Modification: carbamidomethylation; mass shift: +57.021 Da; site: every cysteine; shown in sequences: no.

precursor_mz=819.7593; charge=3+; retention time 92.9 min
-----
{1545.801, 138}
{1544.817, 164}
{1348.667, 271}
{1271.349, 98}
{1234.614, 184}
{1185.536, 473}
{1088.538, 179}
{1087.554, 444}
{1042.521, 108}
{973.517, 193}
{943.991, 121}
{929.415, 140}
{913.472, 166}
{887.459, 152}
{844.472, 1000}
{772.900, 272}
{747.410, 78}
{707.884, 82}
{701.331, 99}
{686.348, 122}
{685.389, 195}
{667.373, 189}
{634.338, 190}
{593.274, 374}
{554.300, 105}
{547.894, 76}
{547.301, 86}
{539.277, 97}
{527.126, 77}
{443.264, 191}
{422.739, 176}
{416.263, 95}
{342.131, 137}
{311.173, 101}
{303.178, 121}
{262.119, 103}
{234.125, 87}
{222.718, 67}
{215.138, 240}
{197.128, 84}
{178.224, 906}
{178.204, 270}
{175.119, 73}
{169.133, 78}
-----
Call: ELSK[+114.0429]IPMPVNFNEPLSMLQR - 99%
Formula: C108H177N29O32S2
Precursor error: +0.2 ppm
Matched intensity: 56%
Backbone bonds with an ion: 13 of 19
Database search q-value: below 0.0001
Observed mass: 2456.256 Da
Order not fixed by the main ion series: E1-I5, P6-M7, P8-V9
Peak identities: 844.47: y7; 1087.55: y9; 772.90: y13^2+; 1348.67: y11; 215.14: a2; 685.39: b5; 973.52: y8; 443.26: int LSK[+114.0429]; 634.34: y5; 667.37: b5-H2O; 1234.61: y10; 422.74: y7^2+; 913.47: b7; 303.18: y2; 554.30: b4-H2O; 262.12: int NF; 311.17: int PVN; 701.33: int PVNFNE; 416.26: y3; 234.13: int NF-CO; 547.30: y4; 197.13: int PV; 747.41: y6; 169.13: int PV-CO; 175.12: y1

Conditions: Sample from Homo sapiens. Sample details: strain: HEK293T; material: cells; genotype: mysterin wild type overexpression; extract: K-ε-GG ubiquitin remnant peptide enrichment. enzyme=trypsin. Note that the data were acquired on Orbitrap Fusion Lumos with HCD fragmentation.